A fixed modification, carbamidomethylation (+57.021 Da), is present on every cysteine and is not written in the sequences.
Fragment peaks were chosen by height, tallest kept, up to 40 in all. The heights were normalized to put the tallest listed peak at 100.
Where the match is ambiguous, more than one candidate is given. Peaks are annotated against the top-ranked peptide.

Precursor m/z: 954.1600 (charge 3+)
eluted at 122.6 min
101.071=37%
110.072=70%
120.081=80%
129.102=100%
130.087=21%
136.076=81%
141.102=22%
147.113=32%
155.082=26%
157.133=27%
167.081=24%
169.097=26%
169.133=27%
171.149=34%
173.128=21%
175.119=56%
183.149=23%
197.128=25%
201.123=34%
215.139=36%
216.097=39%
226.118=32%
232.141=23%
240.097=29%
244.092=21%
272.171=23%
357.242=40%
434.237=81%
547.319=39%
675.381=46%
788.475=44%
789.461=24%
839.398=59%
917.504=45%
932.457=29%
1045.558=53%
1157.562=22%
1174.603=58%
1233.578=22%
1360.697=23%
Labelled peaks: 175.12 y1 +R | 232.14 y2 +G | 434.24 y4 +TT | 547.32 y5 +I | 675.38 y6 +Q | 788.48 y7 +L | 917.50 y8 +E | 1045.56 y9 +Q | 1174.60 y10 +E | 1360.70 y12 +SV | 129.10 b2 2+ +KK | 1157.56 y10-NH3 | 101.07 imm(Q)
ID: KKEVNQDILENTSSVEQELQITTGR with an M+1 precursor - 0.45 or KKEVNQDILEN(+0.98)TSSVEQELQITTGR - 0.20 or KKEVN(+0.98)QDILENTSSVEQELQITTGR - 0.15 or KKEVNQ(+0.98)DILENTSSVEQELQITTGR - 0.10
Precursor neutral mass: 2859.458 Da (M+1 peak)

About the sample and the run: The sample material stems from Homo sapiens. Conditions of this sample: material: peripheral blood mononuclear cells; treatment: inflammatory stimulation; extract: nuclear proteins; method: Q Exactive LC-MS/MS. The proteins had been digested by trypsin. Precursor fragmentation: HCD.